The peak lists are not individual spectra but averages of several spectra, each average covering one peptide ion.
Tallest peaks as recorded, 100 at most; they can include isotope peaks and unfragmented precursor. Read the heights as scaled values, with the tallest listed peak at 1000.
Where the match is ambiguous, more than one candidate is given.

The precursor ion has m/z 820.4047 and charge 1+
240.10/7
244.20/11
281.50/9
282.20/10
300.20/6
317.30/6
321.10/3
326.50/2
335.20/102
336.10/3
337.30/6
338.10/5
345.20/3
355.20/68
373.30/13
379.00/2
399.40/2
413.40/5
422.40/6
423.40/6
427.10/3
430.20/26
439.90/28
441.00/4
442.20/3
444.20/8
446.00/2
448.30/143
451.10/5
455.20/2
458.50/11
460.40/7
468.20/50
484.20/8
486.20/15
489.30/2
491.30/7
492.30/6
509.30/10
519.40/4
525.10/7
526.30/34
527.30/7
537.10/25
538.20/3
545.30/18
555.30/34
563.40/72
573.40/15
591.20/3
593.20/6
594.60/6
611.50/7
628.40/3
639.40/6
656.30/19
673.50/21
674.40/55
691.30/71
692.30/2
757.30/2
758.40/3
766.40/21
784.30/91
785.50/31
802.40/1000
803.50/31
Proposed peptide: EQDISTK
Estimated confidence: 99%
Modified residues: none
Formula: C33H57N9O15
Calculated mass: 819.3974 Da
Bond coverage: 3 of 6
Protein: Uracil phosphoribosyltransferase (upp, P0A8F0)
Taxon: Escherichia coli
Identified fragments: 335.20 is y3+ | 448.30 is y4+ | 468.20 is b4-H2O+ | 555.30 is b5-H2O+ | 563.40 is y5+ | 802.40 is prec-H2O+

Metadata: The sample material stems from Escherichia coli. Acquired with CID fragmentation. Fragment tolerance: 0.5 m/z.